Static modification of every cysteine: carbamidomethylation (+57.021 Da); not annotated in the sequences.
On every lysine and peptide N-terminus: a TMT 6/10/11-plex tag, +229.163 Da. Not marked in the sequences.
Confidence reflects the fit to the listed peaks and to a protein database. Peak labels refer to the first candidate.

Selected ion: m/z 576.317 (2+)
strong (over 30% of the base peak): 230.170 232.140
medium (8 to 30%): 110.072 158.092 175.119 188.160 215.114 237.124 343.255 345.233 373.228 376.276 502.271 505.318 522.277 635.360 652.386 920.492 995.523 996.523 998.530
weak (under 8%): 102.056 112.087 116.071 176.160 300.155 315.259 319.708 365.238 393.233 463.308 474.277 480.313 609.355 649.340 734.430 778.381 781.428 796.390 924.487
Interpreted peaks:
* 175.12 = y1 +R
* 232.14 = y2 +G
* 393.23 = b1 +Y
* 522.28 = b2 +E
* 635.36 = b3 +I
* 734.43 = b4 +V
* 920.49 = b6 +AD
* 158.09 = y1-NH3
* 215.11 = y2-NH3
* 365.24 = a1
* 102.06 = imm. E
* 112.09 = imm. R-NH3
* 230.17 = cleaved tag
Assignment: YEIVADGR
Match confidence: 99%
Next best: none found
PTMs: only the fixed ones; Backbone bonds with an ion: 6 of 7; From protein: Titin (Ttn, A2ASS6); Organism: Mus musculus; Measured neutral mass: 1150.619 Da; Order not shown by the fragments: A5-D6

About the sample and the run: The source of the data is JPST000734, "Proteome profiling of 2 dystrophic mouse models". Origin (species): Mus musculus. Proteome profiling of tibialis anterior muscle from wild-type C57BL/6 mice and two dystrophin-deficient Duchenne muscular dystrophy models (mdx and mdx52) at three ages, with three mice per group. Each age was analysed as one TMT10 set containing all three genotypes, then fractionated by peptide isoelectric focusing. Conditions of this sample: strain: C57BL/6 background; material: tibialis anterior muscle; health: mixed: healthy and Duchenne muscular dystrophy models; multiplexed genotypes: wild type, mdx, mdx52 (3 mice each); fraction: IEF fraction 52. Digest: trypsin. The spectra come from Q Exactive, and fragmentation was by HCD.